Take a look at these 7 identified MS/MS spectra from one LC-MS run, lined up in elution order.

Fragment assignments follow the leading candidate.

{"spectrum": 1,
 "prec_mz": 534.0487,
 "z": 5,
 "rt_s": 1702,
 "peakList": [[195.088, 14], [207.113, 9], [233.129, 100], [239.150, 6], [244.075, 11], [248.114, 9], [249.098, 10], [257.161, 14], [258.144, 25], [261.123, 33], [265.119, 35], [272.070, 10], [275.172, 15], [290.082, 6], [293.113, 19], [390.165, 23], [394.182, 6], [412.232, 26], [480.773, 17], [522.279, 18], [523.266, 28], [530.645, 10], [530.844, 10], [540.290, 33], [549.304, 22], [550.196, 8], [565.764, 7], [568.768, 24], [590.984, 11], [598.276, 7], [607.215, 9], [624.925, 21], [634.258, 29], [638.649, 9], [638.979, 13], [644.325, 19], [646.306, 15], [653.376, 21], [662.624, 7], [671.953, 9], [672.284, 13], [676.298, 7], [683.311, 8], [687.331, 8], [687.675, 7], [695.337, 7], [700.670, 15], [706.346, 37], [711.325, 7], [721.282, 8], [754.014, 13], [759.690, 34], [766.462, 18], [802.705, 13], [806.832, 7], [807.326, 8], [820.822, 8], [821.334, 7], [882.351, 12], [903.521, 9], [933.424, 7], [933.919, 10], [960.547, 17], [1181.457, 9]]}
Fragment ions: 195.088 HG internal, 233.129 a2, 257.161 y2-H2O, 258.144 y2-NH3, 261.123 b2, 265.119 YE-CO internal, 272.070 EC[Carbamidomethyl]-H2O internal, 275.172 y2, 290.082 EC[Carbamidomethyl] internal, 293.113 YE internal, 390.165 b3, 394.182 QHQ internal, 412.232 y3, 480.773 y8(2+), 522.279 y4-H2O, 523.266 y4-NH3, 530.645 precursor-NH3(5+), 530.844 precursor-NH3(5+) iso1, 540.290 y4, 549.304 y9(2+), 550.196 b4, 590.984 y15(3+), 607.215 b5, 634.258 b16(3+), 644.325 y16(3+), 653.376 y5, 671.953 b17(3+), 672.284 b17(3+) iso1, 687.331 y17(3+), 706.346 y18(3+), 721.282 b12(2+), 759.690 y19(3+), 766.462 y6, 802.705 y20(3+), 882.351 b15(2+), 903.521 y7, 960.547 y8
Sequences that fit: {"PYEC[Carbamidomethyl]GEC[Carbamidomethyl]GRAFNQHGHLIQHQK": "high, 99%"}

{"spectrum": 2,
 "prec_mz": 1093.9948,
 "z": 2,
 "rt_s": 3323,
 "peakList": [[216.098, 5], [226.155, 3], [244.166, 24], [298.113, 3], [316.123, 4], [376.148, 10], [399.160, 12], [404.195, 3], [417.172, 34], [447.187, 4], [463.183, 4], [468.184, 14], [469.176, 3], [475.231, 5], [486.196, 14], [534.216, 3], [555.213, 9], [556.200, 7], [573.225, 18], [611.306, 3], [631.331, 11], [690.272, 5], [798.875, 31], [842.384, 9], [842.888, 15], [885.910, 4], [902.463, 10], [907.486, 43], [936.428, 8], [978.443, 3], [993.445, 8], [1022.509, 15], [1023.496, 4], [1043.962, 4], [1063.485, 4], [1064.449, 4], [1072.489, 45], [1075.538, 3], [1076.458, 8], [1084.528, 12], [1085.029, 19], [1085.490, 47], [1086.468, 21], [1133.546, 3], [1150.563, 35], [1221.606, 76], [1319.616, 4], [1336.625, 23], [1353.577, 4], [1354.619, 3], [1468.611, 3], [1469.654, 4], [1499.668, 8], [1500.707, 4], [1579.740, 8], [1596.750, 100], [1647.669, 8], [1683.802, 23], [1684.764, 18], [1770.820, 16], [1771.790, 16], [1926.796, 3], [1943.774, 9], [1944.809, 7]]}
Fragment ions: 216.098 TN internal, 226.155 y2-H2O, 244.166 y2, 298.113 b3-H2O, 316.123 b3, 376.148 PYD internal, 399.160 b4-H2O, 404.195 y3, 417.172 b4, 447.187 PYDA internal, 463.183 SPYD internal, 475.231 y4, 486.196 b5-H2O, 573.225 b6-H2O, 611.306 y11(2+), 631.331 y5, 798.875 y14(2+), 842.384 y15(2+), 842.888 y15(2+) iso1, 885.910 y16(2+), 907.486 y7, 936.428 y17(2+), 993.445 y18(2+), 1022.509 y8, 1043.962 y19(2+), 1075.538 y9-H2O, 1085.490 precursor-NH3(2+), 1133.546 y10-NH3, 1150.563 y10, 1221.606 y11, 1319.616 y12-NH3, 1336.625 y12, 1499.668 y13, 1579.740 y14-NH3, 1596.750 y14, 1683.802 y15, 1770.820 y16, 1926.796 b18-NH3
Sequences that fit: {"[Carbamyl]-GTNTSSPYDAGADYLRAC[Carbamidomethyl]PK": "high, 99%"}

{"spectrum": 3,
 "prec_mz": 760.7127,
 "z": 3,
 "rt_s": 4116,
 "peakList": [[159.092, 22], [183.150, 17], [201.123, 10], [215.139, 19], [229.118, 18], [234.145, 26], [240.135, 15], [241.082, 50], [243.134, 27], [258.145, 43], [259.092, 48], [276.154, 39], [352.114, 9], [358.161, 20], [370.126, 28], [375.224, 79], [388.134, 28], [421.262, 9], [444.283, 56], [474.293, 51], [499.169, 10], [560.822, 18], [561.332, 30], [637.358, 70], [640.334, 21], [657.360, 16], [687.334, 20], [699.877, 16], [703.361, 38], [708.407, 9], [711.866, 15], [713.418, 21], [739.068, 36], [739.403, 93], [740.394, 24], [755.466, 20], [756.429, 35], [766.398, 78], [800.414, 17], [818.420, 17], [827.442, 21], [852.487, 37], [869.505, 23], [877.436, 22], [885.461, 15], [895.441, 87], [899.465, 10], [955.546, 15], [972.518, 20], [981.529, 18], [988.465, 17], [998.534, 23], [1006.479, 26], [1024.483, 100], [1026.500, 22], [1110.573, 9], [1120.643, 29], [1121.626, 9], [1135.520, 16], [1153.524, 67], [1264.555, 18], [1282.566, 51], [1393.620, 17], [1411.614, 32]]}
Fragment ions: 201.123 VE-CO internal, 215.139 LE-CO internal, 229.118 VE internal, 241.082 EE-H2O internal, 243.134 LE internal, 258.145 y2-H2O, 259.092 EE internal, 276.154 y2, 358.161 VEE internal, 370.126 EEE-H2O internal, 375.224 y3, 388.134 EEE internal, 474.293 y4, 637.358 y5, 640.334 b5-NH3, 657.360 b5, 739.403 b6-NH3, 756.429 b6, 766.398 y6, 852.487 b7-NH3, 869.505 b7, 877.436 y7-H2O, 895.441 y7, 981.529 b8-NH3, 1006.479 y8-H2O, 1024.483 y8, 1110.573 b9-NH3, 1135.520 y9-H2O, 1153.524 y9, 1264.555 y10-H2O, 1282.566 y10, 1411.614 y11
Sequences that fit: {"[Carbamyl]-KKVEEVLEEEEEEYVVEK": "high, 99%"}

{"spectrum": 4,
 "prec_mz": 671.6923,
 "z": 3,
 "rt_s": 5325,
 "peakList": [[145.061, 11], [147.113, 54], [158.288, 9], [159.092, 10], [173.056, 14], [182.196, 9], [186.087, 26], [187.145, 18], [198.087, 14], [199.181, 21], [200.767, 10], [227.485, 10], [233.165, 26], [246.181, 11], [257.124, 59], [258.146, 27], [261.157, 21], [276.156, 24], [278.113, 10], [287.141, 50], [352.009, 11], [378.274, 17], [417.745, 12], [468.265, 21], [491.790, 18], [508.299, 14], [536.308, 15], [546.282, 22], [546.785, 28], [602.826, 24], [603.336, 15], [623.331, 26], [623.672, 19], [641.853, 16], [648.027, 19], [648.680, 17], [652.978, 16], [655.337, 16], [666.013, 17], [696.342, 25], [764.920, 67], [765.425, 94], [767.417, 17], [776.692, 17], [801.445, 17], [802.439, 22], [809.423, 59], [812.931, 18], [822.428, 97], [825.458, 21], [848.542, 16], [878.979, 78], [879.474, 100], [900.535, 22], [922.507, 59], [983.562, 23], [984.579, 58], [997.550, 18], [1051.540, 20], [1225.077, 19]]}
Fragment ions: 147.113 y1, 186.087 GQ internal, 257.124 b3, 258.146 y2-H2O, 276.156 y2, 536.308 y4, 546.282 b10(2+), 546.785 b10(2+) iso1, 602.826 b11(2+), 666.013 precursor-NH3(3+), 696.342 y5, 764.920 y12(2+), 765.425 y12(2+) iso1, 809.423 y6, 822.428 y13(2+), 825.458 b8, 878.979 y14(2+), 879.474 y14(2+) iso1, 922.507 y7, 1051.540 y8
Sequences that fit: {"AGQLDARLHELLC[Carbamidomethyl]FLEK": "high, 99%"}

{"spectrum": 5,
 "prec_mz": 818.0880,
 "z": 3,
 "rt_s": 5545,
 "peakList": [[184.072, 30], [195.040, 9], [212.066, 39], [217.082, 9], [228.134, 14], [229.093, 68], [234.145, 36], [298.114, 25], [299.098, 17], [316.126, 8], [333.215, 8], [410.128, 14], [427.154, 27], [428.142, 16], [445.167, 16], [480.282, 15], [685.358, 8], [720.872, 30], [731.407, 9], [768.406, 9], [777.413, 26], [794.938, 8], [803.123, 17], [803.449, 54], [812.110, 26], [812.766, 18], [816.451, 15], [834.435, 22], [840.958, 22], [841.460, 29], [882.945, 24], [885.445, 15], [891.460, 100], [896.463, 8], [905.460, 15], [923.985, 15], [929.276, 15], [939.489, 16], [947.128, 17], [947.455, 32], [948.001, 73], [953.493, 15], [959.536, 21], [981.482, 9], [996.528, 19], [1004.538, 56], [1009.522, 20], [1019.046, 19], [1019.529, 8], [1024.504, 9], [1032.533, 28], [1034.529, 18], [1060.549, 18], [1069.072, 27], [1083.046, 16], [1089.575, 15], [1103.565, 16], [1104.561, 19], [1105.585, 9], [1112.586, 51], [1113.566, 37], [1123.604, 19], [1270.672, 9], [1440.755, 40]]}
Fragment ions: 212.066 b2-NH3, 217.082 SE internal, 228.134 LN internal, 229.093 b2, 234.145 y2, 298.114 b3-H2O, 299.098 b3-NH3, 316.126 b3, 333.215 y3, 427.154 b4-H2O, 428.142 b4-NH3, 445.167 b4, 480.282 y4, 720.872 y13(2+), 768.406 y14-H2O(2+), 777.413 y14(2+), 834.435 y15(2+), 882.945 y16-NH3(2+), 891.460 y16(2+), 939.489 y17-NH3(2+), 948.001 y17(2+), 1004.538 y18(2+), 1009.522 y9, 1060.549 y19-NH3(2+), 1069.072 y19(2+), 1103.565 y20-H2O(2+), 1105.585 y10-NH3, 1112.586 y20(2+), 1440.755 y13
Sequences that fit: {"NNSELLNNLGNFINRAGMFVSK": "high, 99%"}

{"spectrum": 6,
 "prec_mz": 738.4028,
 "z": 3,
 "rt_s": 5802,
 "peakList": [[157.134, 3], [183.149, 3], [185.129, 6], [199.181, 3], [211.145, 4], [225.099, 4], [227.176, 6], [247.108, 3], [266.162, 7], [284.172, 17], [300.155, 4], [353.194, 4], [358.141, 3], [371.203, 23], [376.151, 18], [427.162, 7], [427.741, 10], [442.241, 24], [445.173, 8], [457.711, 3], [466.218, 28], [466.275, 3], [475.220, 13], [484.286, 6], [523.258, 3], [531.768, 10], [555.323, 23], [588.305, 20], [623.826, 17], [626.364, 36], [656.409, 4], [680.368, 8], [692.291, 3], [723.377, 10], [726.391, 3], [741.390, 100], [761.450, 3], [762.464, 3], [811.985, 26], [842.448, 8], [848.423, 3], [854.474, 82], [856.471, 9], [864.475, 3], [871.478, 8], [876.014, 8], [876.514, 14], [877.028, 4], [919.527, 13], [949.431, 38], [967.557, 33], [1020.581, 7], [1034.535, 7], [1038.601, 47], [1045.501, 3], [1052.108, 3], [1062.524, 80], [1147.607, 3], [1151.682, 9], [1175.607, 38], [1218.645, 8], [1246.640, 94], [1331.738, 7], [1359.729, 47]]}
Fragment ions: 157.134 LA-CO internal, 185.129 LA internal, 199.181 LL-CO internal, 225.099 SH internal, 227.176 LL internal, 247.108 a2, 266.162 y2-H2O, 284.172 y2, 300.155 LDA internal, 353.194 y3-H2O, 358.141 b3-H2O, 371.203 y3, 376.151 b3, 427.741 y8(2+), 442.241 y4, 445.173 b4-H2O, 466.218 b8-H2O(2+), 475.220 b8(2+), 484.286 y9(2+), 523.258 b9-NH3(2+), 531.768 b9(2+), 555.323 y5, 588.305 b10(2+), 623.826 b11(2+), 626.364 y6, 680.368 b12(2+), 692.291 b6, 723.377 y7-H2O, 741.390 y7, 811.985 y15(2+), 854.474 y8, 876.014 y16(2+), 876.514 y16(2+) iso1, 919.527 y17(2+), 949.431 b8, 967.557 y9, 1020.581 y10-H2O, 1034.535 a9, 1038.601 y10, 1045.501 b9-NH3, 1062.524 b9, 1147.607 a10, 1151.682 y11, 1175.607 b10, 1218.645 a11, 1246.640 b11, 1331.738 a12, 1359.729 b12
Sequences that fit: {"[Gln->pyro-Glu]-QYTSQTTRLLALLDALASHK": "high, 99%"}

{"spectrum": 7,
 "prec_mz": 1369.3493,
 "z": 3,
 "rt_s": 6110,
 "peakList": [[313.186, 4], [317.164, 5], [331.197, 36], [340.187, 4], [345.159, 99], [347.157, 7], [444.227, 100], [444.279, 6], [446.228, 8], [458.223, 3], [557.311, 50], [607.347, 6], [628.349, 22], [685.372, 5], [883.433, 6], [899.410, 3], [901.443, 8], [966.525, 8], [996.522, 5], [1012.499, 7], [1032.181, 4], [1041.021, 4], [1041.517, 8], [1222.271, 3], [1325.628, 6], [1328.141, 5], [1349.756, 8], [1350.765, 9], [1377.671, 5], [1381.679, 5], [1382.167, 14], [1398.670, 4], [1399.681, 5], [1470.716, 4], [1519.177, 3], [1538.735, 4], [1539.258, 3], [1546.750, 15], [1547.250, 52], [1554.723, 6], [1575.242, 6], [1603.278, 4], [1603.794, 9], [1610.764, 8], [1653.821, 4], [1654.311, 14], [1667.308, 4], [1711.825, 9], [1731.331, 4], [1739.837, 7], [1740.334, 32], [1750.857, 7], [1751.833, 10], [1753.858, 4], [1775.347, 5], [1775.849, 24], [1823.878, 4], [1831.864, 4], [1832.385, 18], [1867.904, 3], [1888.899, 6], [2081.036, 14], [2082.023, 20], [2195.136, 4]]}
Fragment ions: 313.186 y3-H2O, 317.164 a3, 331.197 y3, 340.187 PIE internal, 345.159 b3, 444.227 b4, 444.279 y4, 557.311 b5, 607.347 y5, 628.349 b6, 685.372 b7, 883.433 b9-H2O, 901.443 b9, 966.525 y8, 996.522 b10-H2O, 1041.021 y17(2+), 1041.517 y17(2+) iso1, 1349.756 y11, 1350.765 y11 iso1, 1546.750 y25(2+), 1547.250 y25(2+) iso1, 1603.278 y26(2+), 1610.764 b28-NH3(2+), 1653.821 y27(2+), 1654.311 y27(2+) iso1, 1731.331 y29-NH3(2+), 1739.837 y29(2+), 1753.858 y14, 1775.347 y30(2+), 1775.849 b16, 1831.864 b31(2+), 1867.904 y15-NH3, 2081.036 y17, 2082.023 y17 iso1
Sequences that fit: {"[Carbamyl]-GIMVLAGDTLPIEVYC[Carbamidomethyl]HLPVMC[Carbamidomethyl]EDRNLPYVYIPSK": "fairly high, 90%"}

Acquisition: The sample was taken from Homo sapiens. The sample: strain: U2OS; treatment: hydroxyurea; time: 24 h; extract: His10-SUMO-2 conjugate purification (denaturing). The proteins underwent trypsin digestion. Note that fragmentation was by HCD.